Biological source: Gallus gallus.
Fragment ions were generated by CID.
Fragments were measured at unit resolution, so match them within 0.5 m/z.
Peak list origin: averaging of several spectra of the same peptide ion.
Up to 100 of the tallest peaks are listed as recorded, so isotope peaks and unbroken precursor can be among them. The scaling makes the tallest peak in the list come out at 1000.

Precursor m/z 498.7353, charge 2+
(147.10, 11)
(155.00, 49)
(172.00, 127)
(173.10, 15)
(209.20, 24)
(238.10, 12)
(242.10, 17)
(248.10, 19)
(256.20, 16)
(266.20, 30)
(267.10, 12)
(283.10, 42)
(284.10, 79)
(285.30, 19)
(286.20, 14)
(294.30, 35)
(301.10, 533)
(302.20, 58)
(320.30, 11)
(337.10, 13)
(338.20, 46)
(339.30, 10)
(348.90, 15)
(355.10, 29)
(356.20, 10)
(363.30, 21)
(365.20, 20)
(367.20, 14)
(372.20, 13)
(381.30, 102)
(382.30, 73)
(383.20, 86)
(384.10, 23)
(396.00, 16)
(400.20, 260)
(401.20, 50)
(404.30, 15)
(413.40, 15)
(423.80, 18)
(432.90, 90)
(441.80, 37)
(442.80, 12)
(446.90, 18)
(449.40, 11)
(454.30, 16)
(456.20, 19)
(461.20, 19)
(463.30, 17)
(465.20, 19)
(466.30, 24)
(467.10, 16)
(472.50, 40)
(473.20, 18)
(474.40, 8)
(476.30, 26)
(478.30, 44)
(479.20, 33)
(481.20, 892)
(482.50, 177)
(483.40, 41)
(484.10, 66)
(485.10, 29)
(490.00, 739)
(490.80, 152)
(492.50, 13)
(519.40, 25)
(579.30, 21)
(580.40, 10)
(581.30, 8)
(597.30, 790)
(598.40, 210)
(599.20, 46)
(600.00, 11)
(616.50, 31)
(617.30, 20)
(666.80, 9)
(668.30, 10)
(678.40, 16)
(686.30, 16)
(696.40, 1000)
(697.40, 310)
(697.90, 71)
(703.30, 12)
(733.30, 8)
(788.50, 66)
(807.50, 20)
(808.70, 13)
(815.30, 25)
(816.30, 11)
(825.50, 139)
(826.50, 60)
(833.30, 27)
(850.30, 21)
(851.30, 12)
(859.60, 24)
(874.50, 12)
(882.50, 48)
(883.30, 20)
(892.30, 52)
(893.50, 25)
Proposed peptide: NGEVTDSFK
ID confidence: 99%
Molecular formula: C42H65N11O17
Intensity explained: 64%
Protein match: Mucin-5B (MUC5B, Q98UI9)
Protein positions: 1588-1596
Organism: Gallus gallus
Fragment assignments: 155.00 = b2-NH3, 172.00 = b2, 283.10 = b3-H2O, 284.10 = b3-NH3, 294.30 = y2, 301.10 = b3, 363.30 = y3-H2O, 381.30 = y3, 383.20 = b4-NH3, 384.10 = b4-NH3 M+1, 400.20 = b4, 401.20 = b4 M+1, 432.90 = y8-H2O++, 441.80 = y8++, 478.30 = y4-H2O, 490.00 = precursor-H2O++, 579.30 = y5-H2O, 580.40 = y5-H2O M+1, 597.30 = y5, 598.40 = y5 M+1, 696.40 = y6, 697.40 = y6 M+1, 807.50 = y7-H2O, 825.50 = y7, 826.50 = y7 M+1, 833.30 = b8-NH3, 850.30 = b8, 851.30 = b8 M+1, 882.50 = y8